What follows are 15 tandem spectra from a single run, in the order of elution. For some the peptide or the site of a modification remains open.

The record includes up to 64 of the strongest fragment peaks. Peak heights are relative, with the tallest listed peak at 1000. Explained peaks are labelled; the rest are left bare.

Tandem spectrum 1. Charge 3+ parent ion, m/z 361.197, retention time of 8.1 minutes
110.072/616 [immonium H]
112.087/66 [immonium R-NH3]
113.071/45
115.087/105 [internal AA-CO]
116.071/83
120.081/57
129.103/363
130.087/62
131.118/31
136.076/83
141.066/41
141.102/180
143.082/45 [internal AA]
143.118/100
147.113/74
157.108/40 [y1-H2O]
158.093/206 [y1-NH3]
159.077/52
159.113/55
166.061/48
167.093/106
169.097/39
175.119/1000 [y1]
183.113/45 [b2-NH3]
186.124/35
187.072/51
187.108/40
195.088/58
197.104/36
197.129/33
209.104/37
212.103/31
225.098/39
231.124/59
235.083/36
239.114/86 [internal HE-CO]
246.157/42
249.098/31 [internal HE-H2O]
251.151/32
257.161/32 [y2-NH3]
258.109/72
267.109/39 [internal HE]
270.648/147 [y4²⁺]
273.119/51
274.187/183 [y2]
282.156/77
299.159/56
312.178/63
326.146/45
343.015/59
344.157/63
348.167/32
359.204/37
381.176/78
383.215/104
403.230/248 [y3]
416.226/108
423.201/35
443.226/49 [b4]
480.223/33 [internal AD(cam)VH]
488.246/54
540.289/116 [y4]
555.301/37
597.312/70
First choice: KAAD(cam)VHEVR
ID confidence: very low
Close rivals: K(cam)AADVHEVR (very low); KAADVH(cam)EVR (very low)

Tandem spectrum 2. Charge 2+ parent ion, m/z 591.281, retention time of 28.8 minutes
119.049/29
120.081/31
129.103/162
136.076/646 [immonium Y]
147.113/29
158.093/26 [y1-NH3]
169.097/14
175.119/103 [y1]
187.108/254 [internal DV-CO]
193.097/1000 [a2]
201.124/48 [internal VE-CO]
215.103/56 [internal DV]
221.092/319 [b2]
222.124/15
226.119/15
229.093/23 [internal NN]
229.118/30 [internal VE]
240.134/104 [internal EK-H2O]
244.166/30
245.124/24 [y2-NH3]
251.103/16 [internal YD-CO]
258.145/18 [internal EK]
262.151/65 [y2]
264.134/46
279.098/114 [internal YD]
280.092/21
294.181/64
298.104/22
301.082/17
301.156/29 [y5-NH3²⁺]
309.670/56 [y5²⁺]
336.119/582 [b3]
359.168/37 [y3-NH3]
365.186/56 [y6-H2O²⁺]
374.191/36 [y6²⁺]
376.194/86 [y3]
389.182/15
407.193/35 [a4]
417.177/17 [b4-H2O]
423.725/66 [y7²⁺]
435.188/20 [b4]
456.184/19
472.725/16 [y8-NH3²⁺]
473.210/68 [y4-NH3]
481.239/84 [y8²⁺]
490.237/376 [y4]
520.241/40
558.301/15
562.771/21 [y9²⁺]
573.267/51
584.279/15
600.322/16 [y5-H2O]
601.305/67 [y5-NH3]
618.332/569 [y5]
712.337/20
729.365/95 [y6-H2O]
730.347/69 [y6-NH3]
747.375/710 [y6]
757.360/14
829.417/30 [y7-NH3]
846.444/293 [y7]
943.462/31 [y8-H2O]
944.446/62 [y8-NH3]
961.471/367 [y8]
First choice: GYDVEKNNSR
ID confidence: very high
Calculated monoisotopic mass: 1180.5473 Da
Intensity explained: 91%
Backbone bonds with an ion: 9 of 9
Order taken from the database: none

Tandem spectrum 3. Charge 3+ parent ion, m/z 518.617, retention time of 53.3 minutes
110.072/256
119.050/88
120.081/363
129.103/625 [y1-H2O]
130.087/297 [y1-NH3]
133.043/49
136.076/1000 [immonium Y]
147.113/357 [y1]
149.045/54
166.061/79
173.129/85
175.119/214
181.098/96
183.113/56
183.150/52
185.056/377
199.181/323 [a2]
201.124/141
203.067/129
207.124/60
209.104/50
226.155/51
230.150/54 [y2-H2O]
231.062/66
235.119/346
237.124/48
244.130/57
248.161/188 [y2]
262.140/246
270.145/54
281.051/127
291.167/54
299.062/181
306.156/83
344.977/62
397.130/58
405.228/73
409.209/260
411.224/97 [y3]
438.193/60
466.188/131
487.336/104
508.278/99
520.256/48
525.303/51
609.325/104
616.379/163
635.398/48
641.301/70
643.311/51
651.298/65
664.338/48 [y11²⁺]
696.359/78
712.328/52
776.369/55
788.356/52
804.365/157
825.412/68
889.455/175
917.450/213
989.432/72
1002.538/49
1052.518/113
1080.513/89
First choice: LIGDRPNTYIYTK
ID confidence: moderate

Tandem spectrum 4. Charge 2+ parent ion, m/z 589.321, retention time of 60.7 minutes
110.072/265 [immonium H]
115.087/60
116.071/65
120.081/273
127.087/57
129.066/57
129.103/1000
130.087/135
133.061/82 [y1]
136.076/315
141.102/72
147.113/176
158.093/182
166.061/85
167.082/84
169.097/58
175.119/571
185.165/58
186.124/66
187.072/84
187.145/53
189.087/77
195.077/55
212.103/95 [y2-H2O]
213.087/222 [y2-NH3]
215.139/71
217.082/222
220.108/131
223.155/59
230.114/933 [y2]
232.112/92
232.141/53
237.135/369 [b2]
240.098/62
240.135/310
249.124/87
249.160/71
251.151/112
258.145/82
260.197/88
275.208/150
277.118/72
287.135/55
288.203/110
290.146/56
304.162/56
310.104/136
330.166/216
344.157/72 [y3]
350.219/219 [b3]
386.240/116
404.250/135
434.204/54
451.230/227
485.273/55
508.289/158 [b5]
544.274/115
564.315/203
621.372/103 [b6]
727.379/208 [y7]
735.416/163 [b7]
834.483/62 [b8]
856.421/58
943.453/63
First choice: VHLTGINVNPN
ID confidence: very high
Calculated monoisotopic mass: 1176.6251 Da
Intensity explained: 30%
Backbone bonds with an ion: 9 of 10
Protein: Fatty acid synthase (Fasn, P19096)
Order taken from the database: V1-H2

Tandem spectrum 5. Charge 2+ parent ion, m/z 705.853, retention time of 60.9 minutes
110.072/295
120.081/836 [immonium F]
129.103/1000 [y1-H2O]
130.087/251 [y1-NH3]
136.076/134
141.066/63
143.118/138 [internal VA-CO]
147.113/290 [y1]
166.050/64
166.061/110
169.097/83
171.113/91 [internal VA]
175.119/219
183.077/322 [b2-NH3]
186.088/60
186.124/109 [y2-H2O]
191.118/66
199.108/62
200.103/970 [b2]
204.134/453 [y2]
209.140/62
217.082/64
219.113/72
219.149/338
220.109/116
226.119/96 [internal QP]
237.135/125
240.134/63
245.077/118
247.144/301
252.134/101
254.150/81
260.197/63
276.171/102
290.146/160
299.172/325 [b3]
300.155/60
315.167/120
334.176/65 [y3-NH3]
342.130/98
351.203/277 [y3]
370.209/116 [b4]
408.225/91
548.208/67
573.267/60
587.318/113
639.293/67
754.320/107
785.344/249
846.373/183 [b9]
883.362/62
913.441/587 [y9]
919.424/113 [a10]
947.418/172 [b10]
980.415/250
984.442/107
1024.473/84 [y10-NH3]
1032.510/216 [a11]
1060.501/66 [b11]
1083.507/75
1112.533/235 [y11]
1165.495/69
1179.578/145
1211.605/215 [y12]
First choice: AQVAQPGGDTIFGK plus a sodium ion in place of a proton (+21.982 Da), site not determined
ID confidence: high
Protein: Adenosine 5'-monophosphoramidase HINT1 (Hint1, P70349)

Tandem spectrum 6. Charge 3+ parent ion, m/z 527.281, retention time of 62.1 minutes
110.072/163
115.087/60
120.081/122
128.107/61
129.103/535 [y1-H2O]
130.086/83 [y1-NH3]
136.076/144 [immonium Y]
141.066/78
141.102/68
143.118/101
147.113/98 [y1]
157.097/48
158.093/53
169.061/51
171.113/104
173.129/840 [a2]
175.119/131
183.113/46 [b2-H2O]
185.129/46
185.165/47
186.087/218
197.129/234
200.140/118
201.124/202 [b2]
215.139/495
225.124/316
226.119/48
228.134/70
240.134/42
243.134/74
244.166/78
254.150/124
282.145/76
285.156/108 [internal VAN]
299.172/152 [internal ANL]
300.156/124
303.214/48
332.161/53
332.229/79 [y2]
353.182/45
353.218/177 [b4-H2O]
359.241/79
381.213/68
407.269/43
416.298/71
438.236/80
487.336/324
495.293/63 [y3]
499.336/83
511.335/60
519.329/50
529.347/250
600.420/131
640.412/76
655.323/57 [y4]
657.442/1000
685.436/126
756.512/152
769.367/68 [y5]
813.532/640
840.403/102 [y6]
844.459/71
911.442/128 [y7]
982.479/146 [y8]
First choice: SLVANLAAANC(cam)YK(cam)K
ID confidence: high
Calculated monoisotopic mass: 1578.8188 Da
Intensity explained: 31%
Backbone bonds with an ion: 9 of 13
Protein: Adenosine kinase (Adk, P55264)
Order taken from the database: S1-L2, V3-L6

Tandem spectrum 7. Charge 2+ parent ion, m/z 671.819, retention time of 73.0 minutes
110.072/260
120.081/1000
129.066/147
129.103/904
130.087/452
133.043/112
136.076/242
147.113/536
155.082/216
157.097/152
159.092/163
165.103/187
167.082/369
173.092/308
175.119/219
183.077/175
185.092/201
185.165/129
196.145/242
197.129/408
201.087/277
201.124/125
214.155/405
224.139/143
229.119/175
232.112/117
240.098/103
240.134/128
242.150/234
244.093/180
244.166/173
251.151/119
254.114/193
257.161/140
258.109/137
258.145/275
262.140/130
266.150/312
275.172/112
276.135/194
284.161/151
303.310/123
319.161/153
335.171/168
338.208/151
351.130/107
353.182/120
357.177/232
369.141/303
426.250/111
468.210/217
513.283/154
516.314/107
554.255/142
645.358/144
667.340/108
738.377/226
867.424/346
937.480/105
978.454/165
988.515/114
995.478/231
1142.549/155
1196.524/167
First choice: no peptide assigned

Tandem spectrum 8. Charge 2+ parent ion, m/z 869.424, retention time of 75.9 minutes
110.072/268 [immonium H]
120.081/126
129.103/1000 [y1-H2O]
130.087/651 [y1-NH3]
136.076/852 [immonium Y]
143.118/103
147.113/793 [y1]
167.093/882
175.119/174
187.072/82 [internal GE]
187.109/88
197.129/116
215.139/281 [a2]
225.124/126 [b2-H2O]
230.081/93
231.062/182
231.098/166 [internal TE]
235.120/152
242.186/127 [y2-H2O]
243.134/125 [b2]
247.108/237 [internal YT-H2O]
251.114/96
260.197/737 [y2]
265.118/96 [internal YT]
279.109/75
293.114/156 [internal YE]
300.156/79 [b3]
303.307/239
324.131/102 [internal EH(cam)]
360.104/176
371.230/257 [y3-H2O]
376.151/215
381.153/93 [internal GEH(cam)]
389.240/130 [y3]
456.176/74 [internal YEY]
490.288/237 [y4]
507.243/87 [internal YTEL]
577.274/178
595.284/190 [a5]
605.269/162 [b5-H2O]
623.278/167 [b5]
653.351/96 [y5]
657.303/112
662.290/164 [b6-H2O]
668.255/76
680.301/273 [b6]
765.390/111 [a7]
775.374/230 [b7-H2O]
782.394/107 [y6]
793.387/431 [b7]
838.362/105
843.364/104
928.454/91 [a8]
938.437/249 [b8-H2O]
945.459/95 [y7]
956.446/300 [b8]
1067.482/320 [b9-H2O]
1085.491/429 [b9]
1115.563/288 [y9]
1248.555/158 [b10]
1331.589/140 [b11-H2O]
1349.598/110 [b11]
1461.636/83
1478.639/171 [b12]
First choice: ELGEH(cam)GLYEYTELK
ID confidence: low
Close rivals: ELGE(cam)HGLYEYTELK (very low)

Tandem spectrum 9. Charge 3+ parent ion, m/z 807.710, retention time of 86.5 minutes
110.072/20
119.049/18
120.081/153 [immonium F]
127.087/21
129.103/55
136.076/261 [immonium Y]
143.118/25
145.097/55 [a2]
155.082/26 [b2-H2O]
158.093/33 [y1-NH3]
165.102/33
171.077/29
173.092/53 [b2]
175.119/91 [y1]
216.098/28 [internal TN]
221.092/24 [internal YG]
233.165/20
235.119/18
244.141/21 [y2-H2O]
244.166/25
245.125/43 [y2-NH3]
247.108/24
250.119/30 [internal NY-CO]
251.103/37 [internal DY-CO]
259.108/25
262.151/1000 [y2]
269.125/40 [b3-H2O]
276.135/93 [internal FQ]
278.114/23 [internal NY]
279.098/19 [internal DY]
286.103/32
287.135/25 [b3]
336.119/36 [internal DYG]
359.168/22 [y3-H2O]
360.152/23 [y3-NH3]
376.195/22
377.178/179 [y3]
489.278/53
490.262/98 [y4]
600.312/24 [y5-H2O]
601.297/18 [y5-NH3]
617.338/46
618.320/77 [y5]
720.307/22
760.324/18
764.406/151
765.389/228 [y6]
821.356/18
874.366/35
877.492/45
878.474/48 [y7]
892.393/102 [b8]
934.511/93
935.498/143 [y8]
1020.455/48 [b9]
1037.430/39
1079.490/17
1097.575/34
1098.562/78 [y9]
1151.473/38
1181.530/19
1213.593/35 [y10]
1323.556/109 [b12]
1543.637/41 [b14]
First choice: ATNYNRGDQSTDYGIFQIN(deam)SR
ID confidence: very high
Calculated monoisotopic mass: 2420.0993 Da
Intensity explained: 77%
Backbone bonds with an ion: 14 of 20
Protein: Lysozyme C-2 (Lyz2, P08905)
Order taken from the database: A1-T2, Y4-D8, S10-T11

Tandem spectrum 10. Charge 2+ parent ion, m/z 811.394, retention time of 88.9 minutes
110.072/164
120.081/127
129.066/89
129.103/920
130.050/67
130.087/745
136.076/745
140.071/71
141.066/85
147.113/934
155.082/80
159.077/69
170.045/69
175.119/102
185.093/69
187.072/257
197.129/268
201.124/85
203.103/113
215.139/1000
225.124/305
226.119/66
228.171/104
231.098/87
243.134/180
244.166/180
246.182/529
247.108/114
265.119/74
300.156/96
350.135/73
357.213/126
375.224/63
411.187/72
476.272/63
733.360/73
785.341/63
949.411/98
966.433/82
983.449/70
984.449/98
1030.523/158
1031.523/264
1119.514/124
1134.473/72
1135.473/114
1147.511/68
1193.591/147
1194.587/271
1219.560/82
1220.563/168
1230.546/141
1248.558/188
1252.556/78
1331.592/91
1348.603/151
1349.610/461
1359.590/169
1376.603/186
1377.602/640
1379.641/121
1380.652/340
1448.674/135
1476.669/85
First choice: unidentified

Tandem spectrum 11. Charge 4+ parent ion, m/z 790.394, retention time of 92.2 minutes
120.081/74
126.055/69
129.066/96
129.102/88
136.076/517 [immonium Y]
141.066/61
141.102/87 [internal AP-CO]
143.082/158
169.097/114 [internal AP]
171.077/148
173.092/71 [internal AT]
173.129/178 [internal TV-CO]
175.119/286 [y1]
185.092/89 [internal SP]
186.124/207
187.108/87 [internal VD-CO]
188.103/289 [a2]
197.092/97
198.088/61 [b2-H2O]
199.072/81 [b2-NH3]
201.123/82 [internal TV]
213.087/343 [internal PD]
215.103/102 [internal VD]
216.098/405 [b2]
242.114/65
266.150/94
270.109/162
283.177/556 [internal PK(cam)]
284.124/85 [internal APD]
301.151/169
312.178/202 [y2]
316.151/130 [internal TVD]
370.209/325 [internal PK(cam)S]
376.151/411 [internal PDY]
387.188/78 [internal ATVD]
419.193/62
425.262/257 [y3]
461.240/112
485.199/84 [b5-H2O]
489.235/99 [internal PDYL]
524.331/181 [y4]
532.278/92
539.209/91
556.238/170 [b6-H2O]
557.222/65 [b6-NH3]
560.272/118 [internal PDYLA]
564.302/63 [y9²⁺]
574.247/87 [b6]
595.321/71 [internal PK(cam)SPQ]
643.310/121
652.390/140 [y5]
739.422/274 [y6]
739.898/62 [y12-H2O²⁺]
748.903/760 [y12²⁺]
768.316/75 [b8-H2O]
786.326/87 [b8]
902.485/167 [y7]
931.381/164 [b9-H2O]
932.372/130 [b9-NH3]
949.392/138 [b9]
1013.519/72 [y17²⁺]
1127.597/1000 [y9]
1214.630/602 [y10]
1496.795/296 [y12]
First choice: NTGTEAPDYLATVDVDPK(cam)SPQYSQVIHR
ID confidence: moderate

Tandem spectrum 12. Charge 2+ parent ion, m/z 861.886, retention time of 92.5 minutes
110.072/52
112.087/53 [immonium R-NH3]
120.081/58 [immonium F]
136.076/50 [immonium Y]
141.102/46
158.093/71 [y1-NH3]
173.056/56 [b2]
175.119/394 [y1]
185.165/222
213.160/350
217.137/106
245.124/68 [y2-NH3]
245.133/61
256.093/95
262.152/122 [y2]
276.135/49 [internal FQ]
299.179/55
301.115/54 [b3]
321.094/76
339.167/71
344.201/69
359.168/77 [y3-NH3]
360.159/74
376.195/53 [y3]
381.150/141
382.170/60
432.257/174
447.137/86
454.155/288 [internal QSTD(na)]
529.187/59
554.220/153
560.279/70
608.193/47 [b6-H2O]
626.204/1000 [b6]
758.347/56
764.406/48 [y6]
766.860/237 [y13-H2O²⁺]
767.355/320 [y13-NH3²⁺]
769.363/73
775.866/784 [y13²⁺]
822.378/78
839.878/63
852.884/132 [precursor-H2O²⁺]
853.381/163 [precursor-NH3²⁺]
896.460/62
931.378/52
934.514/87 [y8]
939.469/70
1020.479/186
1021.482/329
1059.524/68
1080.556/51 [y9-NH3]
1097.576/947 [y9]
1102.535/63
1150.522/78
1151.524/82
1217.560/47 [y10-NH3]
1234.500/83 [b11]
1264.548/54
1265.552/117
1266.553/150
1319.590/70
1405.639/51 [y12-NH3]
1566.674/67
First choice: GDQSTDYGIFQINSR with a sodium ion in place of a proton (+21.982 Da); the site is not settled
ID confidence: high
Protein: Lysozyme C-2 (Lyz2, P08905)

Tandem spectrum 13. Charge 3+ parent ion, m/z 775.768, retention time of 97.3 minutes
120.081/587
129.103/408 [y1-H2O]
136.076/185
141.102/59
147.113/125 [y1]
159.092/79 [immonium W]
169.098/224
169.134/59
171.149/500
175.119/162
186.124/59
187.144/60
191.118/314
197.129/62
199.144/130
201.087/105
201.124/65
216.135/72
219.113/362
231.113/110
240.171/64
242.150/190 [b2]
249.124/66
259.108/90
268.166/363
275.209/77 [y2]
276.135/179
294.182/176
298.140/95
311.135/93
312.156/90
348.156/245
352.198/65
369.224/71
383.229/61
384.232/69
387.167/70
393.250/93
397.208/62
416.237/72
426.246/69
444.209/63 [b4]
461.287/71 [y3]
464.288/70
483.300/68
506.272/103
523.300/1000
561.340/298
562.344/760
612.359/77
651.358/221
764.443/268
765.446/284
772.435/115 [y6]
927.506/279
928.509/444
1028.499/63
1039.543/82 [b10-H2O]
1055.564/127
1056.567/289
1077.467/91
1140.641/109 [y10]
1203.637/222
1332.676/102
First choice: (carb)-VVDSLQLTGTKPVATPVDWKK
ID confidence: very low

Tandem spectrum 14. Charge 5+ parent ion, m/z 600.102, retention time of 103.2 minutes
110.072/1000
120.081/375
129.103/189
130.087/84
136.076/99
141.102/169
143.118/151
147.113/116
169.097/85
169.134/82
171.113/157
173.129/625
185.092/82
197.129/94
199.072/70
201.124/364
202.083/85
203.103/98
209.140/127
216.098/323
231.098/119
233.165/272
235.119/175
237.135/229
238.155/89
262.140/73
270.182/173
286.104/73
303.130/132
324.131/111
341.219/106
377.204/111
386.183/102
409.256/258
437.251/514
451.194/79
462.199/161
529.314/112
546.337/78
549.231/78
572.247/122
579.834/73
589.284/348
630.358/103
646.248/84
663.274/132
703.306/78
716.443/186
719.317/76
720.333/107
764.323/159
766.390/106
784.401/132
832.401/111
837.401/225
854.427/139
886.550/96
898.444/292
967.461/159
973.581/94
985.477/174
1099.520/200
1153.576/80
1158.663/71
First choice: unassigned

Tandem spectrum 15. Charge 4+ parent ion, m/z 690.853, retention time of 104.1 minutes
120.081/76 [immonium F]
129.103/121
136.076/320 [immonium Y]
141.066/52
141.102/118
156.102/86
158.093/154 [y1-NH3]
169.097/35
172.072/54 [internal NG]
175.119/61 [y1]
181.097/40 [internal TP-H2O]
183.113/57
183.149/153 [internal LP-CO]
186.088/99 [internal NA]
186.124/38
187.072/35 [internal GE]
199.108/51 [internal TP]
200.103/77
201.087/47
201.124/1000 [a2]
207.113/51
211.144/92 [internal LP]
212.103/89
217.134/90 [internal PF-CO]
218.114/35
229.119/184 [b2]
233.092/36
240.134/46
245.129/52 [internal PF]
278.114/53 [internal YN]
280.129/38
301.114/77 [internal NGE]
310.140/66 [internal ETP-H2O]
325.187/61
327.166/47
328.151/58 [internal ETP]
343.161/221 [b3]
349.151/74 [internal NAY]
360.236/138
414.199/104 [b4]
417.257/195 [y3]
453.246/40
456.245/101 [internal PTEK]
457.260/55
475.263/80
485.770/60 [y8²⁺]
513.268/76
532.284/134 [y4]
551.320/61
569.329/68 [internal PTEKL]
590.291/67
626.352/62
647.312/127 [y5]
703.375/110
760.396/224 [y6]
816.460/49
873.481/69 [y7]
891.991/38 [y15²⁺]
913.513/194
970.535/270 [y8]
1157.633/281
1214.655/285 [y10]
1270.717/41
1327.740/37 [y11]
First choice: DINAYNGETPTEKLPFPIIDDK(cam)GR
ID confidence: very low
Close rivals: DINAYNGETPTEK(cam)LPFPIIDDKGR (very low); DINAYNGETPTE(cam)KLPFPIIDDKGR (very low)

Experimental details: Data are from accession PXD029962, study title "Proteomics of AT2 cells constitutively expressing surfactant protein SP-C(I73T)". The sample was sourced from Mus musculus. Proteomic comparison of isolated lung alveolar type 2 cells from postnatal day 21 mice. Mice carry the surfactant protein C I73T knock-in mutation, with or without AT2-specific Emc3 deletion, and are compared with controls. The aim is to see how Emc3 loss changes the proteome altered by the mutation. Recorded for this sample: strain: C57BL/6J; material: isolated lung alveolar type 2 cells; genotype: Sftpc I73T knock-in (I73T/CreERT). The enzyme used for digestion was trypsin. The spectra come from Q Exactive HF, and fragmentation was by HCD.